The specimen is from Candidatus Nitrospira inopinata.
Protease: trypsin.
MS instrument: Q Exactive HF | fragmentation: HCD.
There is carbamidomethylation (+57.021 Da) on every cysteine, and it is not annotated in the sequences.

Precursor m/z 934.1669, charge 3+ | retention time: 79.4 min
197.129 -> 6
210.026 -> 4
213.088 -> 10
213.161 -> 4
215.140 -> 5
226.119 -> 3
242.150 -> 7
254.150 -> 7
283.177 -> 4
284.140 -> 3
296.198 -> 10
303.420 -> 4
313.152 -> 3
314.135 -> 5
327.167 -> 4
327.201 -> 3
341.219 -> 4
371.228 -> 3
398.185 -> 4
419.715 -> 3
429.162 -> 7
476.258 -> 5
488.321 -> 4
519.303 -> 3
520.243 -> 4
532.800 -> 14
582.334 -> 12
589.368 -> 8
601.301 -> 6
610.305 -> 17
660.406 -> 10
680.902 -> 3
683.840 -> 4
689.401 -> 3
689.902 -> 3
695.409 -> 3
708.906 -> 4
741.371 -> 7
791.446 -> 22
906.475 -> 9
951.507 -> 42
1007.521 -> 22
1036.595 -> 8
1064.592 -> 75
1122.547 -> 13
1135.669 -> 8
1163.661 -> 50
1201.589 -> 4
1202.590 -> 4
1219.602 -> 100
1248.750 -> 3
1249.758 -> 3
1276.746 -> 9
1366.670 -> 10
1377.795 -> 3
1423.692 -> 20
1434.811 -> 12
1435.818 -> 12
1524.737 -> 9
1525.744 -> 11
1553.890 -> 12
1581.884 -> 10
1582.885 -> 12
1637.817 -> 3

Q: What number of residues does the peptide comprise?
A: Peptide length = 25 residues.

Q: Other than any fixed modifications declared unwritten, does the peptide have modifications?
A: Yep: cyclisation to pyroglutamate on the N-terminus.

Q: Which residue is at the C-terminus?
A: Residue: arginine (R).

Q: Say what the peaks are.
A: y4 = 488.321; y5 +T = 589.368; y6 +A = 660.406; y7 +M = 791.446; y8 +D = 906.475; y9 +T = 1007.521; y10 +D = 1122.547; y11 +P = 1219.602; y11^2+ = 610.305; y12 +F = 1366.670; y12^2+ = 683.840; y13 +G = 1423.692; y14 +T = 1524.737; y15 +L = 1637.817; b6 = 741.371; b7^2+ +P = 419.715; b8 +L = 951.507; b8^2+ = 476.258; b9 +I = 1064.592; b9^2+ = 532.800; b10 +V = 1163.661; b10^2+ = 582.334; b11 +L = 1276.746; b12 +T = 1377.795; b12^2+ = 689.401; b13 +G = 1434.811; b14 +F = 1581.884; y11-H2O = 1201.589; y11-H2O^2+ = 601.301; b13-H2O^2+ = 708.906; a9 = 1036.595; a10 = 1135.669; a11 = 1248.750; a14 = 1553.890; internal VP = 197.129; internal PD = 213.088; internal IV = 213.161; internal LT = 215.140; internal PDT = 314.135; internal VLTG = 371.228; internal PDTD = 429.162; b12^2+ iso1 = 689.902; y11-H2O iso1 = 1202.590; a11 iso1 = 1249.758; b13 iso1 = 1435.818; y14 iso1 = 1525.744; b14 iso1 = 1582.885

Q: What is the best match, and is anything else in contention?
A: (-17.03)-QNYPRVPLIVLTGFPDTDMATSLLR
Confidence: firm
Also possible: none

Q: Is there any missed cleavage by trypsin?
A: Number missed: 1, directly after R5.